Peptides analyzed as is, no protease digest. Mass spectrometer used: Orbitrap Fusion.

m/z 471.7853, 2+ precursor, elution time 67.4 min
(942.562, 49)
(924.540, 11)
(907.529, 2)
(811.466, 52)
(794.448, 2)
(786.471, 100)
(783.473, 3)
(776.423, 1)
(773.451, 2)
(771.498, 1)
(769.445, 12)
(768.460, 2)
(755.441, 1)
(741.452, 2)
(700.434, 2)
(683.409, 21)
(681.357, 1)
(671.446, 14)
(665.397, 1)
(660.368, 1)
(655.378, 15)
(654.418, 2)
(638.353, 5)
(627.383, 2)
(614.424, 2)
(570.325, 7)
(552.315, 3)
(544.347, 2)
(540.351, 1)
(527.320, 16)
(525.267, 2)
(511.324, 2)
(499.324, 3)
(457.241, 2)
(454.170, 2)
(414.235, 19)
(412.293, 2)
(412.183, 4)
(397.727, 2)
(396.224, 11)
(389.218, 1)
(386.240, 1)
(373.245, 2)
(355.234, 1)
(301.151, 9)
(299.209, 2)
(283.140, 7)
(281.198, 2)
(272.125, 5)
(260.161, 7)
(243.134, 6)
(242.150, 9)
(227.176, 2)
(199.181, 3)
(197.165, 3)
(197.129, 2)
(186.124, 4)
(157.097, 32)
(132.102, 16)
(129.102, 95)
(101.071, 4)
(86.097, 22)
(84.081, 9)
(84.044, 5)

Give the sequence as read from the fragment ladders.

The precursor at m/z 471.7853 with charge 2+ has a neutral mass of 941.556 Da.

y ions, from the C-terminus, starting at water plus a proton (19.018):
y1 132.102: +113.084 = L/I
y2 260.161: +128.059 = Q
y3 373.245: +113.084 = L/I
y5 614.424: +241.179 = a gap that may be K + L/I (this step gives no order)
y6 671.446: +57.022 = G
y7 786.471: +115.025 = D
Difference between MH+ and the last y ion: 156.09 = a gap that may be R, or G + V (this step gives no order)

Reading the b ions from the N-terminus, with a proton (1.007) as the start:
b ion 157.097: +156.090 = a gap that may be R, or G + V (this step gives no order)
b ion 272.125: +115.028 = D
b ion 457.241: +185.116 = a gap that may be G + K (this step gives no order)
b ion 570.325: +113.084 = L/I
b ion 683.409: +113.084 = L/I
b ion 811.466: +128.057 = Q
MH+ less water exceeds the last b ion by 113.09, corresponding to L/I

Between the cleavages of b 457.241 and y 614.424, by the precursor mass: 128.09 = K

Partial sequence: <156.090>DGKLLQL. L stands for leucine or isoleucine, which have the same mass.

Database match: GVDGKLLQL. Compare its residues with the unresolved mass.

- GV: calculated 156.090, observed 156.090
The peptide's calculated mass is 941.555 Da.

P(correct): 99%
Annotated peaks: 84.044 = immonium Q-NH3 | 84.081 = immonium K-NH3 | 86.097 = immonium L/I | 101.071 = immonium Q | 129.102 = a2 | 132.102 = y1 | 157.097 = b2 | 186.124 = int(GK) | 199.181 = int(LL-CO) | 227.176 = int(LL) | 242.150 = y2-H2O | 243.134 = y2-NH3 | 260.161 = y2 | 272.125 = b3 | 299.209 = int(GKL) | 301.151 = int(DGK) | 355.234 = y3-H2O | 373.245 = y3 | 397.727 = b8-NH3²⁺ | 412.293 = int(GKLL) | 414.235 = int(DGKL) | 457.241 = b5 | 552.315 = b6-H2O | 570.325 = b6 | 614.424 = y5 | 654.418 = y6-NH3 | 665.397 = b7-H2O | 671.446 = y6 | 683.409 = b7 | 768.460 = y7-H2O | 769.445 = y7-NH3 | 783.473 = a8 | 786.471 = y7 | 794.448 = b8-NH3 | 811.466 = b8 | 942.562 = parent